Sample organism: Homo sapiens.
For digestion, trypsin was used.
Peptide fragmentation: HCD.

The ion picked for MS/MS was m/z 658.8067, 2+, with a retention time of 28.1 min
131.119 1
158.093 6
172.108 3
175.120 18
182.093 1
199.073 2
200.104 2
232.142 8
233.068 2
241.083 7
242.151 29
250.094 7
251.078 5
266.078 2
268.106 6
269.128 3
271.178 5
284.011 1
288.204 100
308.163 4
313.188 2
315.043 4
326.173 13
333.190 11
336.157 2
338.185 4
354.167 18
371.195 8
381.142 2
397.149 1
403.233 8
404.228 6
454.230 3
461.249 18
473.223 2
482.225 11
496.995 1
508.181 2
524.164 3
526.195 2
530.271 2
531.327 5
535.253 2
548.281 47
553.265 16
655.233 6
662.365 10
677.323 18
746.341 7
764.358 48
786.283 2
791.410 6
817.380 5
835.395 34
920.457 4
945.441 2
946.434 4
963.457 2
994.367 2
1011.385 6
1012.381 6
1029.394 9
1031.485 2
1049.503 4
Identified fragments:
mz,ion
158.093,y1-17
172.108,int. QA-28
175.120,y1
200.104,int. QA
232.142,y2
241.083,b2
242.151,int. IQ
313.188,int. IQA
326.173,a3
333.190,y3
336.157,b3-18
354.167,b3
371.195,int. EIQ
404.228,y4
454.230,a4
461.249,y5
473.223,y10-18^2+
482.225,b4
530.271,y6-18
535.253,b5-18
548.281,y6
553.265,b5
677.323,y7
746.341,y8-18
764.358,y8
817.380,y9-18
835.395,y9
945.441,y10-18
946.434,y10-17
963.457,y10
Peptide: (pyro)-QEIQASESGATGR
Estimated confidence: 90%
Mods: cyclisation to pyroglutamate on the N-terminus; Molecular formula: C52H85N17O23; Precursor mass error: -1.2 ppm; Intensity explained: 61%; Protein: Spindle and centriole-associated protein 1 (SPICE1, Q8N0Z3); Position in protein: 460-472; Taxon: Homo sapiens; Measured neutral mass: 1315.599 Da; Order taken from the database: Q1-E2